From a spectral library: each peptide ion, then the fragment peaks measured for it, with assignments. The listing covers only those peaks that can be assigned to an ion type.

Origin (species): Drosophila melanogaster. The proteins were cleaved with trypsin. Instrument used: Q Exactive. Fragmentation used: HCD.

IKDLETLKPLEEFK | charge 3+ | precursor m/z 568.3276
102.055	7	imm(E)
120.081	30	imm(F)
129.102	100	y1-H2O
130.086	11	y1-NH3
147.113	15	y1
242.186	6	b2
294.181	15	y2
340.187	4	b3-NH3
357.216	4	b3
358.161	4	int. DLE
381.706	5	y6++
405.214	3	y3-H2O
423.227	3	y3
459.208	4	int. DLET
469.229	7	int. PLEE
552.262	4	y4
617.351	4	y10++
665.355	3	y5
700.393	4	b6
731.394	11	y12++
744.395	3	y6-H2O
762.402	28	y6
890.494	6	y7
1104.626	4	y9
Chance of being right: 99%

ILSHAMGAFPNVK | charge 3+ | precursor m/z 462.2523
104.053	7	imm(M)
110.072	72	imm(H)
120.081	100	imm(F)
129.102	45	y1-H2O
130.086	22	y1-NH3
147.113	39	y1
199.180	37	a2
227.175	12	b2
246.181	9	y2
296.136	12	int. SHA
311.172	11	int. PNV
338.183	10	int. LSH
409.218	9	int. LSHA
457.277	48	y4
536.272	9	y10++
604.344	10	y5
732.405	12	y7
863.446	17	y8
934.481	14	y9
Chance of being right: 99%

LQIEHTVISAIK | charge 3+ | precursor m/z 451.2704
101.071	13	imm(Q)
102.055	17	imm(E)
110.072	87	imm(H)
129.102	77	y1-H2O
130.086	73	y1-NH3
147.113	100	y1
201.123	21	y4-NH3++
214.155	22	a2
225.123	23	b2-NH3
242.150	40	b2
260.196	26	y2
331.232	10	y3
418.266	25	y4
425.759	30	y8-H2O++
434.766	33	y8++
490.287	9	y9-H2O++
531.350	27	y5
610.857	10	y11-H2O++
611.348	33	y11-NH3++
630.420	15	y6
731.465	33	y7
804.424	9	b7-NH3
868.525	16	y8
Chance of being right: 99%

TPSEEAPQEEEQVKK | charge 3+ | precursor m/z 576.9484
101.071	37	imm(Q)
102.055	41	imm(E)
129.102	100	y1-H2O
130.086	29	y1-NH3
147.113	42	y1
171.112	26	a2
181.097	9	b2-H2O
199.108	25	b2
275.208	19	y2
330.129	9	int. EEA
346.127	11	int. SEE
355.162	10	int. PQE
374.276	10	y3
543.266	17	y14+++
544.218	11	b5
557.789	28	y9++
593.312	10	y10++
597.249	26	b6-H2O
615.262	42	b6
631.374	16	y5
760.429	24	y6
765.863	15	y13++
840.367	12	b8
871.450	8	y7-H2O
889.457	35	y7
1000.493	12	y8-NH3
1114.563	21	y9
Chance of being right: 99%

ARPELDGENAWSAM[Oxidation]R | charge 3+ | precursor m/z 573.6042
102.055	34	imm(E)
158.093	17	y1-NH3
159.077	8	int. SA
159.092	90	imm(W)
175.119	49	y1
186.088	9	int. NA
187.071	17	int. GE
199.107	9	int. PE-CO
201.124	20	int. LD-CO
211.120	41	b2-NH3
227.102	13	int. PE
228.147	29	b2
229.118	8	int. LD
325.142	17	y5-NH3++
329.192	18	y3-CH4SO
393.191	21	y3
416.225	100	y4-CH4SO
454.240	25	b4
455.216	8	int. PELD
480.224	99	y4
491.733	7	b9++
527.251	16	b10++
567.328	19	b5
602.305	74	y5-CH4SO
666.303	55	y5
673.340	23	y6-CH4SO
682.353	55	b6
737.340	11	y6
739.374	42	b7
787.389	14	y7-CH4SO
840.419	18	a8
851.387	9	y7
868.417	54	b8
954.467	8	a9
982.459	36	b9
1025.503	27	a10
1053.497	24	b10
Chance of being right: 99%